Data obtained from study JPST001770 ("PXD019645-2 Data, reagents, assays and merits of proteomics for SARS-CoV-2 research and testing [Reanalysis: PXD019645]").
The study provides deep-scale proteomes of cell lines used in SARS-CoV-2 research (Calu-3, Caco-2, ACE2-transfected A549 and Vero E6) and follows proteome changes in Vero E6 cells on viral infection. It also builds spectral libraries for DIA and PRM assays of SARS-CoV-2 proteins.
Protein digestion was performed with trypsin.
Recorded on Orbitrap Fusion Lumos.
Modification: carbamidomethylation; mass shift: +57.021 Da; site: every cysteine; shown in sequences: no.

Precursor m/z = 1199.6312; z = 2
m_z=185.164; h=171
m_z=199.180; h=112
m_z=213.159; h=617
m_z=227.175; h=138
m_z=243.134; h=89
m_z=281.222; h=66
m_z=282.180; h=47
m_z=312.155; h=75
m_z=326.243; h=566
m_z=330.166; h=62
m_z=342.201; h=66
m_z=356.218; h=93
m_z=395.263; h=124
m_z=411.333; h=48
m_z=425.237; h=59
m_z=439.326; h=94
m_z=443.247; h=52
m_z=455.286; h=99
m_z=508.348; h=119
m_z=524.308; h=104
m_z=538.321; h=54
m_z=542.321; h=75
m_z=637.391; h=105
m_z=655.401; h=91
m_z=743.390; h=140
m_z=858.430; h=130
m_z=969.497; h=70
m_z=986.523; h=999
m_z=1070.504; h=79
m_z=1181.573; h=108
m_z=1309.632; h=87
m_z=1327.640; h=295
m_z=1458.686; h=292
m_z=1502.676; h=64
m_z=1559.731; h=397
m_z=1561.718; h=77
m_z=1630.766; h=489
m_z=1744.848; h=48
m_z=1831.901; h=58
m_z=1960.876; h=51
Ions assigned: 986.52 y8, 213.16 b2, 326.24 b3, 1630.77 y14, 1559.73 y13, 1327.64 y11, 1458.69 y12, 185.16 a2, 743.39 y6, 227.18 internal LL, 199.18 internal LL-CO, 1181.57 y10-NH3, 637.39 b6-H2O, 439.33 b4, 356.22 internal LIE, 655.40 b6, 243.13 internal IE, 1309.63 y11-H2O, 312.16 internal IES-H2O, 969.50 y8-NH3, 330.17 internal IES, 443.25 internal LIES, 411.33 a4
Top candidate: VLLIESLATMEPDSRPELQEK [near certain, 99%]
Elemental formula: C104H176N26O36S | Monoisotopic mass: 2397.2461 Da | Share of listed intensity explained: 80% | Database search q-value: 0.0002 | Neutral mass: 2397.248 Da | Residues whose order the peaks leave open: V1-L2, E5-S6, E11-D13, S14-R15, P16-K21